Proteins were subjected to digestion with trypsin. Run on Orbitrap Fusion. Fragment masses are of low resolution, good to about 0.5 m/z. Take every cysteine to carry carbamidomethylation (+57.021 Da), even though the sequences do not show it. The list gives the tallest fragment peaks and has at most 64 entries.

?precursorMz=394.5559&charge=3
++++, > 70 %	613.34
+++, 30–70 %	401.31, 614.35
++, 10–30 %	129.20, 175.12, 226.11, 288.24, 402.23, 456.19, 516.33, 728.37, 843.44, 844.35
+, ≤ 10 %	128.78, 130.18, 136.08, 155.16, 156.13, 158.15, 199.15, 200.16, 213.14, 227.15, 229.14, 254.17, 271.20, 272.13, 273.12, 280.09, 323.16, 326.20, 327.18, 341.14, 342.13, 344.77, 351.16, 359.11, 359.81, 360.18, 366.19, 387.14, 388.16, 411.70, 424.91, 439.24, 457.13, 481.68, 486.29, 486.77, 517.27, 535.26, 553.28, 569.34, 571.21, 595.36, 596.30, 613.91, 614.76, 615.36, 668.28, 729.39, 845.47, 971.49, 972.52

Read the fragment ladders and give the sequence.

Converting the precursor at m/z 394.5559 (3+) to neutral mass gives 1180.646 Da.

y series, C-terminal end first, starting from the mass of water plus a proton (19.018):
y1 175.12: +156.10 = R
y2 288.24: +113.12 = L/I
y3 401.31: +113.07 = L/I
y4 516.33: +115.02 = D
y5 613.34: +97.01 = P
y6 728.37: +115.03 = D
y7 843.44: +115.07 = D
y8 971.49: +128.05 = K/Q
Intact peptide (MH+) less the final y ion: 210.16 = possibly L/I + P (order not shown)

Together the steps give <210.16>(K/Q)DDPDLLR, with each open stretch written as its mass. I and L are not distinguished.

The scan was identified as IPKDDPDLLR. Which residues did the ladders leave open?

The gap of 210.16 is IP, calculated 210.137.
Whole peptide: calculated 1180.645 Da, measured 1180.646.

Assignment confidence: 0.99
Marked peaks: 613.34 is y5, 401.31 is y3, 843.44 is y7, 175.12 is y1, 402.23 is y3 isotope, 728.37 is y6, 516.33 is y4, 288.24 is y2, 596.30 is y5-NH3, 971.49 is y8, 486.29 is y8++, 595.36 is y5-H2O, 729.39 is y6 isotope, 271.20 is y2-NH3, 517.27 is y4 isotope, 569.34 is b5